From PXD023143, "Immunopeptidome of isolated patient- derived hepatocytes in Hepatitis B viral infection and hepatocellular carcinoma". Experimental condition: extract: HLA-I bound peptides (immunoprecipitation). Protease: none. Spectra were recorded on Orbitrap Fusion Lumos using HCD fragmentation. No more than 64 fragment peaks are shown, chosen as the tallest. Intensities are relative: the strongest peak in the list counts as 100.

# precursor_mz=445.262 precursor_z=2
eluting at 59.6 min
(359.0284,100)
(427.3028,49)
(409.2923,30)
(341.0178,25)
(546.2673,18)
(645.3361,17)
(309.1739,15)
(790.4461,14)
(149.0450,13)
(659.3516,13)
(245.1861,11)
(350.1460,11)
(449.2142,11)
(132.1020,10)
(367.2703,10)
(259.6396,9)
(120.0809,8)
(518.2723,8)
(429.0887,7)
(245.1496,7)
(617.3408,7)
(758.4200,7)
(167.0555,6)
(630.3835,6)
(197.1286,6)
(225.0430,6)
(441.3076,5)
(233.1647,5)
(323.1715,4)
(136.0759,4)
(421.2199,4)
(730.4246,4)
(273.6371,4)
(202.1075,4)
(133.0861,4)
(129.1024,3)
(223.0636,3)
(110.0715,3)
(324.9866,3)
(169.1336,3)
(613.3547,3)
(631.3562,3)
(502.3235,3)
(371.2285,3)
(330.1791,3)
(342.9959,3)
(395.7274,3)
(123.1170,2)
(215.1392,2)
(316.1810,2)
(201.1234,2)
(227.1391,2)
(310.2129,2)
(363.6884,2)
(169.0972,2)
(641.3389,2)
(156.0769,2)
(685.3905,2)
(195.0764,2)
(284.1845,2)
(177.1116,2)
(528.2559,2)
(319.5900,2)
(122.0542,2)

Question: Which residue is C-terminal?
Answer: It is leucine or isoleucine (L/I).

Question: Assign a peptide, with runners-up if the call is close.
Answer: VPDHPVLL 0.99

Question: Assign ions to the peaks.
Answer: y1 132.1020, y2 245.1861, y4 441.3076, y7 790.4461, y7^2 395.7274, b2 197.1286, b4 449.2142, b5 546.2673, b5^2 273.6371, b6 645.3361, b6^2 323.1715, b7 758.4200, b5-H2O 528.2559, a2 169.1336, a4 421.2199, a5 518.2723, a6 617.3408, a7 730.4246, int(PVL) 310.2129, int(PDH) 350.1460, int(PDHPVL) 659.3516, imm H 110.0715

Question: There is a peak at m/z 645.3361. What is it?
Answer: m/z 645.3361 represents b6, namely the first 6 residues (VPDHPV), charge 1+.